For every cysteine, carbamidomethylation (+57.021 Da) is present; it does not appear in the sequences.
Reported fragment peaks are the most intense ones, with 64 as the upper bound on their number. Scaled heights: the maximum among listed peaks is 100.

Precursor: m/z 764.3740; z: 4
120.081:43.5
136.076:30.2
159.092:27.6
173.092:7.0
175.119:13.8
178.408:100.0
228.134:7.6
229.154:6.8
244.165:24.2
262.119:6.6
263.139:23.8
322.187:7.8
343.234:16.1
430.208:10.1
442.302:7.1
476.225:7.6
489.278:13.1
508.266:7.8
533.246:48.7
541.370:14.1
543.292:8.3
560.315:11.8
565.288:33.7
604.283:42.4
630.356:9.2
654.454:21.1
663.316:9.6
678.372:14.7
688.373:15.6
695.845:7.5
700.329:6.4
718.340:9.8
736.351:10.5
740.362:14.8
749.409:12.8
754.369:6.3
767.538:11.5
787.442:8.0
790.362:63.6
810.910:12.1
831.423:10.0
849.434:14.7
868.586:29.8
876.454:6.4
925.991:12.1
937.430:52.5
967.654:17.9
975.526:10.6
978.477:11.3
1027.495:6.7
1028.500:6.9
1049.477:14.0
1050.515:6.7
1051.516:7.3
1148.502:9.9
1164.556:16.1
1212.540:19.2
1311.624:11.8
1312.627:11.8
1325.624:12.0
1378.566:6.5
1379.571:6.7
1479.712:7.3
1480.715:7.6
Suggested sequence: ATSDFTLLELNNAANPAFNLFWAGWDR 99%
Mods: none; Mass error: -0.1 ppm; Share of listed intensity explained: 43%; Protein: Protease 1 (P15636); Protein positions: 315-341; Species: Achromobacter lyticus; Measured neutral mass: 3053.467 Da; Specificity: one end was not made by the enzyme; Order taken from the database: A1-T2, S3-L7, L10-N15, P16-A17, W25-D26
What each peak is:
790.36: y_6
937.43: y_7
533.25: y_4
120.08: imm F
604.28: y_5
159.09: imm W
1164.56: y_9
740.36: y_12^2
849.43: b_8
175.12: y_1
1312.63: y_10+i
1311.62: y_10
978.48: b_9
736.35: b_7
430.21: internal NPAF
831.42: b_8-H2O
718.34: b_7-H2O
543.29: internal PAFNL
476.23: y_3
1480.72: y_12+i
1051.52: y_8+i
1479.71: y_12
173.09: b_2
1050.52: y_8

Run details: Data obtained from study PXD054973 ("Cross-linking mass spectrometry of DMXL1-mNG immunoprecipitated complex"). The sample was taken from Homo sapiens. Sample details: strain: U2OS; material: cells; genotype: DMXL1-mNeonGreen tagged; extract: anti-mNeonGreen immunoprecipitate, DSSO cross-linked peptides. The proteins underwent trypsin digestion. Run on Orbitrap Fusion Lumos, fragmented with HCD.